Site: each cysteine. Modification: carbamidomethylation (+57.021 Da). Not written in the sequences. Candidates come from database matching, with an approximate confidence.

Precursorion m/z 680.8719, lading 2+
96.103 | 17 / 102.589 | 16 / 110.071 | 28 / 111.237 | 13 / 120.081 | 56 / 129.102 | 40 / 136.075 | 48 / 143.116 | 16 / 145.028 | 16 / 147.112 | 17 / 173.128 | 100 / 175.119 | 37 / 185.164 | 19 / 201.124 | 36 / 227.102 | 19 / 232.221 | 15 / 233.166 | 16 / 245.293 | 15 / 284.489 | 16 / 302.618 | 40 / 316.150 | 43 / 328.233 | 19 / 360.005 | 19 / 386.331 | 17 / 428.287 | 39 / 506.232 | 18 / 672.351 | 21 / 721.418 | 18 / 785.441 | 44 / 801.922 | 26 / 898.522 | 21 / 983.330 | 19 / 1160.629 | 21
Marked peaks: [(120.081, "imm F"), (129.102, "y1-H2O"), (147.112, "y1"), (173.128, "a2"), (201.124, "b2"), (227.102, "int. EP"), (316.150, "b3"), (428.287, "y4"), (672.351, "y6"), (785.441, "y7"), (898.522, "y8"), (1160.629, "y10")]
Likeliest peptide: TVDFILDEPAIK
Assignment confidence: almost certain, 99%
Chemical formula: C63H101N13O20 | Intensity explained: 51% | Protein: methylmalonate-semialdehyde dehydrogenase (CoA acylating) (ASPBRDRAFT_39874, A0A1L9USJ9) | Protein's organism: Aspergillus brasiliensis | Observed mass: 1359.729 Da

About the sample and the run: Sampled organism(s): Aspergillus brasiliensis CBS 101740. The digestion used trypsin. Spectrometer: Q Exactive HF.